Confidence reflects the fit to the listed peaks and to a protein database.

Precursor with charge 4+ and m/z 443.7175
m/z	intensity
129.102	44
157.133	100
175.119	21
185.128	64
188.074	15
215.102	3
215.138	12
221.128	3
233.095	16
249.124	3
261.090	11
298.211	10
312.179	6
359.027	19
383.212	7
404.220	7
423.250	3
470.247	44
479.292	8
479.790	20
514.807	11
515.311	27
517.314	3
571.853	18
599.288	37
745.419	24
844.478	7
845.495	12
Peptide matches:
1) MEIFKEFTFESAHR - good, 90%
Modifications: none
Elemental formula: C81H118N20O23S
Calculated mass: 1770.8399 Da
Precursor error: +0.5 ppm
Matched intensity: 26%
Cleavages seen: 6 of 13
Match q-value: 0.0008
Fragment assignments:
ion	m/z
y1	175.119
a2	233.095
b2	261.090
y2	312.179
y3	383.212
y4	470.247
y5	599.288

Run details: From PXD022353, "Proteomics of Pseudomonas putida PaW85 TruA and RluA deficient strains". Material from Pseudomonas putida KT2440 was analysed. Experimental condition: strain: PaW85 (KT2440 isogenic); material: whole cells; genotype: wild type; medium: M9 glucose + casamino acids; time: mid-log phase. Proteolytic enzyme: trypsin. The peptides were measured on LTQ Orbitrap XL.